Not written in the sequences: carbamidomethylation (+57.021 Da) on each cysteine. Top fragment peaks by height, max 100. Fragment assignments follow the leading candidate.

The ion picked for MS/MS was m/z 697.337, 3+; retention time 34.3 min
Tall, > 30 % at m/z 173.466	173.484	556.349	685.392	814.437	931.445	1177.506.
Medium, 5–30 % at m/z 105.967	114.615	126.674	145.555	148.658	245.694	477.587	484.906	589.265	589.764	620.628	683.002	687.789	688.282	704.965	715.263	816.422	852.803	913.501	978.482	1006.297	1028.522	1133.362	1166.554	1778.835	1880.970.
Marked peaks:
- y8+, 814.437
- y6+, 556.349
- y7+, 685.392
- b11+, 1177.506
- b9+, 931.445
- y10+, 1028.522
- b11++ 13C, 589.764
- y9+, 913.501
- b8+, 816.422
- b11++, 589.265
Putative peptide: TKTDLAADDMDVEEPAAAVK (confidence 0.90)
Theoretical neutral mass: 2088.9885 Da
Explained intensity: 50%
Bonds covered: 7 of 19
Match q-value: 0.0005
Taxon: Schizosaccharomyces japonicus
Precursor neutral mass: 2088.989 Da

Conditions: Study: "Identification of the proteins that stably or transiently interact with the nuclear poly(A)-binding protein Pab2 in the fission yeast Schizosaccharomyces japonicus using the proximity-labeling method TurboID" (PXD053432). The sample originates from Schizosaccharomyces japonicus. Sample conditions: material: vegetative cells; genotype: parental strain (untagged); treatment: no bait (parental control); extract: streptavidin enrichment of biotinylated proteins. Proteolysis: trypsin. Acquisition details: instrument Orbitrap Fusion, fragmentation HCD.